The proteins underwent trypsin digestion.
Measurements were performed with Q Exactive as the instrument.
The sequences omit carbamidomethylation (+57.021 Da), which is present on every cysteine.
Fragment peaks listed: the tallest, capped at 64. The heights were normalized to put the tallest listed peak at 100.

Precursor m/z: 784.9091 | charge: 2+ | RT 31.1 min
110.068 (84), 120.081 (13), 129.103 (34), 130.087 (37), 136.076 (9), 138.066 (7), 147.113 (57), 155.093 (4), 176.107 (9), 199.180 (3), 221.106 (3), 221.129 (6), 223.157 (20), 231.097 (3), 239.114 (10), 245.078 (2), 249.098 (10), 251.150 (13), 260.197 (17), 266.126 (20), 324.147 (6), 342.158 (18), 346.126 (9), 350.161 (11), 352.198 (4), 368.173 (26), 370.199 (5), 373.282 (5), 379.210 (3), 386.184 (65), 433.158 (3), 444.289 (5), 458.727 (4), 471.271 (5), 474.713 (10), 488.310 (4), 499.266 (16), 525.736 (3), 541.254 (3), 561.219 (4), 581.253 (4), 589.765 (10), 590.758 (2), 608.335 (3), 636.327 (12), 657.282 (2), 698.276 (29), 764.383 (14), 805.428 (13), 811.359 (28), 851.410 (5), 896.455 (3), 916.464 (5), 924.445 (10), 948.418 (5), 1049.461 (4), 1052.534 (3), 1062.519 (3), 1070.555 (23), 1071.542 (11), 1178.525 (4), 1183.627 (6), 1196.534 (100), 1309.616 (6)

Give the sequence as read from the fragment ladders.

Precursor m/z 784.9091 at 2+ works out to 1567.804 Da neutral mass.

The y ladder begins at 19.018 (water plus a proton) and is read from the C-terminus:
y1 147.113: +128.095 = K
y2 260.197: +113.084 = L/I
y3 373.282: +113.085 = L/I
y4 488.310: +115.028 = D
y? 805.428: +317.118 = perhaps M + W (order unknown)
y? 1070.555: +265.127 = perhaps H + Q (order unknown)
y? 1183.627: +113.072 = L/I
What remains between the final y ion and the whole peptide (MH+)? 385.18 = a stretch of undetermined residues

The b ions, taken from the N-terminus, build up from a proton (1.007):
b? 386.184: +385.177 = a stretch of undetermined residues
b? 499.266: +113.082 = L/I
b? 636.327: +137.061 = H
b? 764.383: +128.056 = Q
b? 851.410: +87.027 = S
b? 1196.534: +345.124 = a stretch of undetermined residues
b? 1309.616: +113.082 = L/I
From the end of the b ladder to the whole peptide (MH+, less water): 241.18 = perhaps K + L/I (order unknown)

b 851.410 plus y 488.310 differs from the neutral mass plus two protons by 230.10 = perhaps E + T, or M + V (order unknown)

From these steps alone: [gap 385.177]LHQS[gap 230.10]DLLK. L = Leu or Ile.

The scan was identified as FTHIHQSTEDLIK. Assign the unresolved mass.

- FTH: calculated 385.175, observed 385.177
- TE: calculated 230.090, observed 230.10
The peptide's calculated mass is 1567.799 Da.

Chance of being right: 0.99
Assignments: 120.08: imm F, 129.10: y1-H2O, 130.09: y1-NH3, 147.11: y1, 221.13: a2, 223.16: int. HI-CO, 231.10: int. TE, 239.11: int. TH, 245.08: int. ED, 251.15: int. HI, 260.20: y2, 266.13: int. HQ, 346.13: int. TED, 352.20: int. THI, 368.17: b3-H2O, 373.28: y3, 379.21: int. IHQ, 386.18: b3, 433.16: int. STED, 471.27: a4, 488.31: y4, 499.27: b4, 541.25: b9²⁺, 589.77: b10-H2O²⁺, 608.34: a5, 636.33: b5, 764.38: b6, 805.43: y7, 851.41: b7, 916.46: y8-NH3, 1052.53: y9-H2O, 1070.56: y9, 1178.53: b10-H2O, 1183.63: y10, 1196.53: b10, 1309.62: b11